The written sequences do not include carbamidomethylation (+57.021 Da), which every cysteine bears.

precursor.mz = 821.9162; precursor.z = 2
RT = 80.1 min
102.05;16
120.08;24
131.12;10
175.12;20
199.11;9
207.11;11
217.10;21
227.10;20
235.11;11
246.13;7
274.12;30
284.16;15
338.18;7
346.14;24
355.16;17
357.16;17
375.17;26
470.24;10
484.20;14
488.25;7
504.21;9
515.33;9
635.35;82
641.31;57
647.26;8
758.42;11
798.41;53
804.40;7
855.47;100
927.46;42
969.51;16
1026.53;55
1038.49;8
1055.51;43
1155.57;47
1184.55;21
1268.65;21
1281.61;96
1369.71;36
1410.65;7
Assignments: 102.05 (immonium E), 175.12 (y1), 246.13 (a2), 274.12 (b2), 357.16 (b3-H2O), 375.17 (b3), 470.24 (b4-H2O), 488.25 (b4), 504.21 (CTIE internal), 515.33 (y4), 758.42 (y7), 855.47 (y8), 969.51 (y9), 1026.53 (y10), 1155.57 (y11), 1268.65 (y12), 1369.71 (y13)
ID: ICTIEGNPGADNILR
Posterior probability: 99%
PTMs: only the fixed ones
Share of listed intensity explained: 42%
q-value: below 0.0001
Order taken from the database: I1-C2, G9-D11, N12-L14
Likely co-fragmented peptide: FSEPEQEYPSLYR (2+, m/z 822.88): 235.11 (b2), 338.18 (y2), 635.35 (y5), 798.41 (y6), 927.46 (y7), 1055.51 (y8), 1184.55 (y9), 1281.61 (y10), 1410.65 (y11)

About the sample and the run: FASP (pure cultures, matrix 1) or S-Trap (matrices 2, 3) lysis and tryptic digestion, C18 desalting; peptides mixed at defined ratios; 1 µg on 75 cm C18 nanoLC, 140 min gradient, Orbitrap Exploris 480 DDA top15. Cleaved with trypsin. Instrument: Orbitrap Exploris 480, HCD.